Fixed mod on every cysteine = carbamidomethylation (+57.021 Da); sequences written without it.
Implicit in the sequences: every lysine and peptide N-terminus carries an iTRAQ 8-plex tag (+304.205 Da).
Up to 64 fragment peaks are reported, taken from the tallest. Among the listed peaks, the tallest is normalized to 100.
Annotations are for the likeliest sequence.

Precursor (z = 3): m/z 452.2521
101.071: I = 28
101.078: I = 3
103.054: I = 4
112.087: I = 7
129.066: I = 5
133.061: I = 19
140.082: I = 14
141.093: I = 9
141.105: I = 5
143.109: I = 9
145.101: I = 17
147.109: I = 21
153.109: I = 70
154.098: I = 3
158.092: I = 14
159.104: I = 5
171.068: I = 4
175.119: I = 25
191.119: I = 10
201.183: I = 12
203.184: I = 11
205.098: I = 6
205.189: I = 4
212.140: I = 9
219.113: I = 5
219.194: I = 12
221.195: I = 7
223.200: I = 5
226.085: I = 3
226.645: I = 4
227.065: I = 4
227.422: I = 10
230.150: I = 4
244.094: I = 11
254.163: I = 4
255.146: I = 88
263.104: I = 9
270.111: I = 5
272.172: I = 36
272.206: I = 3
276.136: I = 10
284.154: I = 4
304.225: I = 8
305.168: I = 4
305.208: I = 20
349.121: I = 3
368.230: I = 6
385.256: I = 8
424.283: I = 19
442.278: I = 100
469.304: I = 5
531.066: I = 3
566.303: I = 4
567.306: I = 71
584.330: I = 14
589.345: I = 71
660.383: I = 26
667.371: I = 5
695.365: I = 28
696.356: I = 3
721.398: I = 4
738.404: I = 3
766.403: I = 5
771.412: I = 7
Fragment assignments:
  175.119 y1 +R
  272.172 y2 +P
  385.256 y3 +L
  442.278 y4 +G
  589.345 y5 +F
  660.383 y6 +A
  567.306 b2 +FD
  695.365 b3 +Q
  766.403 b4 +A
  158.092 y1-17
  254.163 y2-18
  255.146 y2-17
  368.230 y3-17
  771.412 y7-17
  424.283 a1
  667.371 a3
  738.404 a4
  191.119 int. AF-28
  205.098 int. FG
  219.113 int. AF
  244.094 int. DQ
  276.136 int. AFG
  101.071 Q immonium
  112.087 R-17 immonium
Proposed peptide: FDQAFGLPR, probability 0.99
Formula: C56[13C]7H95N16[15N]O16
Calculated monoisotopic mass: 1353.7348 Da
Precursor mass error: -0.2 ppm
Cleavages seen: 7 of 8
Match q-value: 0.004
Measured neutral mass: 1353.734 Da

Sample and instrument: Sample from Capra hircus. Sample conditions: strain: Anhui white goat; material: ovary; itraq mix: prepubertal and pubertal ovaries. Digestion enzyme: trypsin. Instrument = Q Exactive HF.